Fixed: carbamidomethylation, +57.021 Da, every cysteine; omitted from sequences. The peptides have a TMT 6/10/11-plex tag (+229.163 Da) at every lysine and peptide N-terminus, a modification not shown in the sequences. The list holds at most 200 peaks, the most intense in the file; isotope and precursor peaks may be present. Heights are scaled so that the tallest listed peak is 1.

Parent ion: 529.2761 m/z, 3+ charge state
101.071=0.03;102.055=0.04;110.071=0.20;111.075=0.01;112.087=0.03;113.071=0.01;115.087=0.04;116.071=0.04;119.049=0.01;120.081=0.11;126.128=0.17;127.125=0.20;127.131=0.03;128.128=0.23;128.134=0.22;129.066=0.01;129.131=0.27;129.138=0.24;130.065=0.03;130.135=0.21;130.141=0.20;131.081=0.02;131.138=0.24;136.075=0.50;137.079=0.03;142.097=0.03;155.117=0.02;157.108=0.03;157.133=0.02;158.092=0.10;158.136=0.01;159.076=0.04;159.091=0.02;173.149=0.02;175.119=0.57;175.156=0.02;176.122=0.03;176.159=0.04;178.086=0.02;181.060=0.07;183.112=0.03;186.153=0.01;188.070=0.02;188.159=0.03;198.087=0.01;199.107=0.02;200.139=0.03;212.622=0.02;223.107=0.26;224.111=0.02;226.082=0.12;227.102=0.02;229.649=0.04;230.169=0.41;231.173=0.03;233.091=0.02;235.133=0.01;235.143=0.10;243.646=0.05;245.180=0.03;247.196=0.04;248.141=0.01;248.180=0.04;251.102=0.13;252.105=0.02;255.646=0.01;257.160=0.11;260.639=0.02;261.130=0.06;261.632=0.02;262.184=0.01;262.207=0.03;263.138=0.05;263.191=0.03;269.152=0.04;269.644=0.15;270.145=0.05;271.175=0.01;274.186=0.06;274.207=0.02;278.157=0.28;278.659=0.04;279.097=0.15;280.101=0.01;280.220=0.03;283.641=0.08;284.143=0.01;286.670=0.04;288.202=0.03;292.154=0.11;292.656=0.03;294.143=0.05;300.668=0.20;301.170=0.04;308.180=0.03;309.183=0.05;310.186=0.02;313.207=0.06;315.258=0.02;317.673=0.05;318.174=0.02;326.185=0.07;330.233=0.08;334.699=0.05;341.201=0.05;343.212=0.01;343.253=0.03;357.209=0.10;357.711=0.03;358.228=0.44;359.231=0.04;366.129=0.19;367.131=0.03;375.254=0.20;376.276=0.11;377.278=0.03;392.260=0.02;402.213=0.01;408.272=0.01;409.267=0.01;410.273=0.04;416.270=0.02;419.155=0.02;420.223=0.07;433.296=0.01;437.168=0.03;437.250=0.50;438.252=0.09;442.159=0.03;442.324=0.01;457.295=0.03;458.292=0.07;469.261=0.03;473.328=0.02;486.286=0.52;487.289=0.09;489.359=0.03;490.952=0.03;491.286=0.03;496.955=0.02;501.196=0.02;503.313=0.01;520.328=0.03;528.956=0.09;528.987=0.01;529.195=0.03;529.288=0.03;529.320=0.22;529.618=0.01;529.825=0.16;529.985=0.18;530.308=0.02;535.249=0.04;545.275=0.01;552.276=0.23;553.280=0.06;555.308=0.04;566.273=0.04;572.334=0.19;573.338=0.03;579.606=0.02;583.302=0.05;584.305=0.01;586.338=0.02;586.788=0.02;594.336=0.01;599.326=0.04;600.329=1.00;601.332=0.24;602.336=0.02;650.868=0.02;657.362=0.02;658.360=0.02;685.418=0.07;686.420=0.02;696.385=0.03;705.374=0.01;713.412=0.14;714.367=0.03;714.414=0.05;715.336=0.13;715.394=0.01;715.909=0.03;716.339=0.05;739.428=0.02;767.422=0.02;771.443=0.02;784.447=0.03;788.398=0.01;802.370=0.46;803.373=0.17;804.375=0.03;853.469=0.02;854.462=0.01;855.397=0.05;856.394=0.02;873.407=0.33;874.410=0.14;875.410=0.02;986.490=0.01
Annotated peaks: 175.119: y1 +R; 274.186: y2 +V; 437.250: y3 +Y; 552.276: y4 +D; 715.336: y5 +Y; 802.370: y6 +S; 873.407: y7 +A; 986.490: y8 +L; 358.228: b1 +Q; 486.286: b2 +Q; 600.329: b3 +N; 713.412: b4 +L; 784.447: b5 +A; 157.108: y1-H2O; 158.092: y1-NH3; 257.160: y2-NH3; 420.223: y3-NH3; 535.249: y4-NH3; 855.397: y7-H2O; 469.261: b2-NH3; 583.302: b3-NH3; 696.385: b4-NH3; 767.422: b5-NH3; 853.469: b6-H2O; 854.462: b6-NH3; 330.233: a1; 458.292: a2; 572.334: a3; 685.418: a4; 131.081: internal-AS-CO; 159.076: internal-AS; 223.107: internal-SY-CO; 233.091: internal-SY-H2O; 235.143: internal-YV-CO; 251.102: internal-SY; 263.138: internal-YV; 279.097: internal-YD; 366.129: internal-SYD; 437.168: internal-ASYD; 442.159: internal-YDY; 529.195: internal-SYDY; 101.071: imm. Q; 112.087: imm. R-NH3; 136.075: imm. Y; 230.169: tag ion; 126.128: reporter; 127.125: reporter; 127.131: reporter; 128.128: reporter; 128.134: reporter; 129.131: reporter; 129.138: reporter; 130.135: reporter; 130.141: reporter; 131.138: reporter; 137.079: imm. Y isotope; 176.122: y1 isotope; 224.111: internal-SY-CO isotope; 231.173: tag ion isotope; 252.105: internal-SY isotope; 280.101: internal-YD isotope; 359.231: b1 isotope; 367.131: internal-SYD isotope; 438.252: y3 isotope; 487.289: b2 isotope; 553.280: y4 isotope; 573.338: a3 isotope; 584.305: b3-NH3 isotope; 601.332: b3 isotope; 602.336: b3 2nd isotope; 686.420: a4 isotope; 714.414: b4 isotope; 716.339: y5 isotope; 803.373: y6 isotope; 804.375: y6 2nd isotope; 856.394: y7-H2O isotope; 874.410: y7 isotope; 875.410: y7 2nd isotope
Assignment: QQNLASYDYVR [0.99]
Share of listed intensity explained: 68%
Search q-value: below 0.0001
Protein's organism: Mus musculus

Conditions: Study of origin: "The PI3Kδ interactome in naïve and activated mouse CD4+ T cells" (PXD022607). Source organism: Mus musculus. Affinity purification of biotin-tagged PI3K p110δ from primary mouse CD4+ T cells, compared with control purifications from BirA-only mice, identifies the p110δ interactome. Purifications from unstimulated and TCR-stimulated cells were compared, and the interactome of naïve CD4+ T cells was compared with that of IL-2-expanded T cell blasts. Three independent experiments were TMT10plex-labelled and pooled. Sample details: material: CD4+ T cell blasts; extract: streptavidin affinity purification; mixed: p110δ-AviTag vs control pull-down, unstimulated vs TCR-stimulated. The proteins had been digested by trypsin. The peptide ions were fragmented by HCD; the mass spectrometer was Q Exactive Plus.